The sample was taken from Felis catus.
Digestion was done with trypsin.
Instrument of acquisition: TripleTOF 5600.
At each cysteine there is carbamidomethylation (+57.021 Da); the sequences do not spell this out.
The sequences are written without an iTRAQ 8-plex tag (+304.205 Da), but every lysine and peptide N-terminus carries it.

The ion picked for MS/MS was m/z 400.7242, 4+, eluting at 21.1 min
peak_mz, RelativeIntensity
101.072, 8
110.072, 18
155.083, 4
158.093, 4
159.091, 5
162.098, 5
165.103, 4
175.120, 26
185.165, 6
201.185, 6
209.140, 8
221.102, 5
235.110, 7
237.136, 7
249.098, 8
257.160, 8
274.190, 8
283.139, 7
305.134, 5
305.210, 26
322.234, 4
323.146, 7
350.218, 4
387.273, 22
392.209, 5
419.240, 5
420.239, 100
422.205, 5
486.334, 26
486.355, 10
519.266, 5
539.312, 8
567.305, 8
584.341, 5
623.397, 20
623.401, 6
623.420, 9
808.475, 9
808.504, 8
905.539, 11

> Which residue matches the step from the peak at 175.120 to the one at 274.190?
The residue matching the gap of 99.070 is valine (V), residue mass 99.068.

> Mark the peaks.
immonium Q at 101.072, immonium H at 110.072, internal PG at 155.083, y1-NH3 at 158.093, y1 at 175.120, internal HV-CO at 209.140, internal HV at 237.136, y2-NH3 at 257.160, y2 at 274.190, internal QPG at 283.139, cleaved tag at 305.210, internal GQH at 323.146, internal HVI at 350.218, y3 at 387.273, b1 at 420.239, y4 at 486.334, internal PGQHV at 519.266, a2 at 539.312, b2 at 567.305, y5 at 623.397, y7 at 808.475, y8 at 905.539

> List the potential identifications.
DFQPGQHVIVR (confidence 0.99)

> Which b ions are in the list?
b1 and b2.

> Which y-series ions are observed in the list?
y1, y2, y3, y4, y5, y7 and y8.